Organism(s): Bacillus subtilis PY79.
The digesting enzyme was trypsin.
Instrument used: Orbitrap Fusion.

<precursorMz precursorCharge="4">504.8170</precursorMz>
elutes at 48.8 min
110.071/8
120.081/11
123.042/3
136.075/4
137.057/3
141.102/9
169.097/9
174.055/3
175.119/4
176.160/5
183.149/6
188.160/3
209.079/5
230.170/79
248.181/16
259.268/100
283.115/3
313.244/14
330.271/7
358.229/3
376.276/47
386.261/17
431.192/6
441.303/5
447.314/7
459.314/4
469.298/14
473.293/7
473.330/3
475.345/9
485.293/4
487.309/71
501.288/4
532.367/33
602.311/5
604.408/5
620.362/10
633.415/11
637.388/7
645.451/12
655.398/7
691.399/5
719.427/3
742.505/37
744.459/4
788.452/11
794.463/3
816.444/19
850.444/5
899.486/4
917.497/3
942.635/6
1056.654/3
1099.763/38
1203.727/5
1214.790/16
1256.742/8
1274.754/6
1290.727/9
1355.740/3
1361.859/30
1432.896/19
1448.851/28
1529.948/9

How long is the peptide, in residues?
12 residues.

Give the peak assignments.
376.276 y1, 475.345 y2, 532.367 y3, 645.451 y4, 742.505 y5, 1099.763 y6, 1214.790 y7, 1361.859 y8, 1432.896 y9, 1529.948 y10, 487.309 b2, 655.398 b4, 917.497 b6, 1274.754 b7, 469.298 b2-18, 637.388 b4-18, 899.486 b6-18, 1256.742 b7-18, 459.314 a2, 141.102 internal PA-28, 169.097 internal PA, 431.192 internal PAFD, 473.293 internal DK[TMT6plex], 620.362 internal FDK[TMT6plex], 691.399 internal AFDK[TMT6plex], 788.452 internal PAFDK[TMT6plex], 120.081 imm(F), 230.170 whole tag

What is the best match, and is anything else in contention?
EK[TMT6plex]PAFDK[TMT6plex]PLGVK[TMT6plex]
Probability correct: 0.99

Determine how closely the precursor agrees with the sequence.
By calculation the m/z is 504.8170, which means an error of +0.1 ppm.

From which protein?
Pyruvate carboxylase (pyc, Q9KWU4), residues 490 to 501.

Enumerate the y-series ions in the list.
y1, y2, y3, y4, y5, y6, y7, y8, y9 and y10.

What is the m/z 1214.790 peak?
Ion: y7. m/z: 1214.790. Corresponds to the last 7 residues (DKPLGVK), charge 1+.